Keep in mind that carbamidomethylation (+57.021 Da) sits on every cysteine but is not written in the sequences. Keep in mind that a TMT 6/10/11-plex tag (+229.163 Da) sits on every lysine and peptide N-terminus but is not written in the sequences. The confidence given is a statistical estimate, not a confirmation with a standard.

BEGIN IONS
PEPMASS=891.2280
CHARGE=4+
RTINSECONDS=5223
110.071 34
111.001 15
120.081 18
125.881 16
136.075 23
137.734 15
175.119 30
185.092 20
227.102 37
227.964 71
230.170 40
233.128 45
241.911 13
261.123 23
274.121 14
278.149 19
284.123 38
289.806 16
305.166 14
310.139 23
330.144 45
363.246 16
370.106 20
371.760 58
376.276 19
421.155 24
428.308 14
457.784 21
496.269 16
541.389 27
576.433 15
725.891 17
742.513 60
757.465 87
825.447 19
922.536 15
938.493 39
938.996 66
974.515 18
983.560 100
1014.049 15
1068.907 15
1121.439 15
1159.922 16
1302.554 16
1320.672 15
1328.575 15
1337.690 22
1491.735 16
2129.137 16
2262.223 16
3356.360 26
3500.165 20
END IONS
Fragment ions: y1 +R = 175.119; y4 +PIK = 742.513; y4 2+ = 371.760; y6 2+ +GD = 457.784; y12 2+ = 825.447; y14 2+ +PE = 938.493; b2 +VV = 428.308; b3 +L = 541.389; b5 +TD = 757.465; b7 +PE = 983.560; y4-NH3 2+ = 363.246; internal PYC = 421.155; imm. F = 120.081; imm. Y = 136.075; intact tag = 230.170; y14 2+ isotope = 938.996
Potential peptides:
1) VVLTDPEPYCIVAPETVIFCDGDPIKR: 0.90
Modifications: only the fixed ones | Chemical formula: C155[13C]8H259N35[15N]2O47S2 | Precursor mass error: +4.6 ppm | Matched intensity: 45% | Bond coverage: 9 of 26 | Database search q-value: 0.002

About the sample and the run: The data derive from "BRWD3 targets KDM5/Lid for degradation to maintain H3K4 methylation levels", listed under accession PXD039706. Sample source (organism): Drosophila melanogaster. Conditions of this sample: material: embryos; time: 18-24 h after egg laying; extract: anti-HA immunoprecipitation; mixed conditions: BRWD3-HA IP and Oregon-R control IP, 3 replicates each. Cleaved with trypsin. Instrument used: Orbitrap Fusion. Fragmentation used: HCD.